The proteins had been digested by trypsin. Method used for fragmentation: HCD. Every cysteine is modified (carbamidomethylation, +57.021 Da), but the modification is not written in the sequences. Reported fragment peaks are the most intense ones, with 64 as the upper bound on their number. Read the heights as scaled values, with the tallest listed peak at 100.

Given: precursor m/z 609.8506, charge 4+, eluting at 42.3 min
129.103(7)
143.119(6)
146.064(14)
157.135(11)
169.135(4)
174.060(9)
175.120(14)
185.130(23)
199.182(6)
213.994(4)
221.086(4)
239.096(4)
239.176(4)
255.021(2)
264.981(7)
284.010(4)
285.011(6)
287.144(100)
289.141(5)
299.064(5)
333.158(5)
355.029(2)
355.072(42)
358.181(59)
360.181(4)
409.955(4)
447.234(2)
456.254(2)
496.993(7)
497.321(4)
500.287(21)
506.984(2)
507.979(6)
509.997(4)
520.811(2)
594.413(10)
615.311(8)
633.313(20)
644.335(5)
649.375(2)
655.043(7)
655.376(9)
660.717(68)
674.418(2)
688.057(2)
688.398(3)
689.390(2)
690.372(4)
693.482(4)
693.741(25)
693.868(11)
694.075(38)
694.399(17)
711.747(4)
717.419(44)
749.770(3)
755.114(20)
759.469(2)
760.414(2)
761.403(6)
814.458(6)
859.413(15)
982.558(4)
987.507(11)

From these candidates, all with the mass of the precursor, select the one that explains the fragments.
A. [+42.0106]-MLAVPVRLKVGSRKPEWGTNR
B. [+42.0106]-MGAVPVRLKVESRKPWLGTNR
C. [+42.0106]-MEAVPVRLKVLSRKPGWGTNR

Selected: A, [+42.0106]-MLAVPVRLKVGSRKPEWGTNR. b and y ions matched: 15 for A, 5 for B and 7 for C.

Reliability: 99%
Ions assigned:
- y(1), 175.120
- y(4), 447.234
- y(5), 633.313
- y(7), 859.413
- y(8), 987.507
- y(11)++, 644.335
- y(12)++, 693.868
- y(14)++, 814.458
- y(17)+++, 660.717
- y(18)+++, 693.741
- y(19)+++, 717.419
- y(20)+++, 755.114
- b(1), 174.060
- b(2), 287.144
- b(3), 358.181
- a(1), 146.064
- int LA-CO, 157.135
- int LA, 185.130
- int PVRLK, 594.413
- int PVRLKV, 693.482
- y(18)+++ M+1, 694.075